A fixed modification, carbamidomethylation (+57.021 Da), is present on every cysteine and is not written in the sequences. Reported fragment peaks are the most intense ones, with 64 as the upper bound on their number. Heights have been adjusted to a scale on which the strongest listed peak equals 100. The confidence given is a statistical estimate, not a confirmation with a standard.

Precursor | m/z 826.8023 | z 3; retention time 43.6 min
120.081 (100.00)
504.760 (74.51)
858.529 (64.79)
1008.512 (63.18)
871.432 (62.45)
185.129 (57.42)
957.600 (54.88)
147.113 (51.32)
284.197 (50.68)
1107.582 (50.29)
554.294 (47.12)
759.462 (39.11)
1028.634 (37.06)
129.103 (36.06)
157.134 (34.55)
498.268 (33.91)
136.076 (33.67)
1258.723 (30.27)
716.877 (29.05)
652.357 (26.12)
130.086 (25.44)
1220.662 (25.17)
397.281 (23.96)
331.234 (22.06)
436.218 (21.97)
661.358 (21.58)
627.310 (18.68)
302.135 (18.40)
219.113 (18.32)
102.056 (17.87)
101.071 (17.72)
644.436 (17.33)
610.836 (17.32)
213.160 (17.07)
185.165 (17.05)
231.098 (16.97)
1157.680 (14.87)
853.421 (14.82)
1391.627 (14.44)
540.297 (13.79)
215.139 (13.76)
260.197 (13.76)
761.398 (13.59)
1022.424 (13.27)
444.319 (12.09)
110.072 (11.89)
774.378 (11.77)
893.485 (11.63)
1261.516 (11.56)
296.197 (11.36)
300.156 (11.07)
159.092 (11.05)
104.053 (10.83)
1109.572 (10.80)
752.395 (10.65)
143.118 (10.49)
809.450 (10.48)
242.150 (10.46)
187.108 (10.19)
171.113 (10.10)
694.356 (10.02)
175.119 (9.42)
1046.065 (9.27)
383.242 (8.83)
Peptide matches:
- [Carbamyl]-TKVHAELADVLTEAVVDSILAIK (99%)
Monoisotopic mass: 2477.3741 Da
Error: +4.4 ppm
Bond coverage: 14 of 22
Source protein: T-complex protein 1 subunit zeta (CCT6A, P40227)
Residues: 158-180
Residues the ladder does not order: T1-A8, S18-I19
Explained peaks:
- 147.113: y(1) +K
- 260.197: y(2) +I
- 331.234: y(3) +A
- 444.319: y(4) +L
- 644.436: y(6) +SI
- 759.462: y(7) +D
- 858.529: y(8) +V
- 957.600: y(9) +V
- 1028.634: y(10) +A
- 1157.680: y(11) +E
- 1258.723: y(12) +T
- 893.485: b(8)
- 1008.512: b(9) +D
- 504.760: b(9)++
- 1107.582: b(10) +V
- 554.294: b(10)++
- 1220.662: b(11) +L
- 610.836: b(11)++
- 661.358: b(12)++ +T
- 761.398: b(14)++ +EA
- 129.103: y(1)-H2O
- 130.086: y(1)-NH3
- 652.357: b(12)-H2O++
- 716.877: b(13)-H2O++
- 752.395: b(14)-H2O++
- 143.118: internal AV-CO
- 157.134: internal LA-CO
- 171.113: internal AV
- 185.129: internal LA
- 185.165: internal VL-CO
- 213.160: internal VL
- 215.139: internal LT
- 231.098: internal TE
- 300.156: internal LAD
- 302.135: internal TEA
- 102.056: immonium E
- 110.072: immonium H

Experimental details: This sample is of Homo sapiens origin. Conditions of this sample: material: blood plasma; clinical group: obesity; extract: undepleted plasma digest. Proteins were cut into peptides with trypsin. Peptides were fragmented with HCD.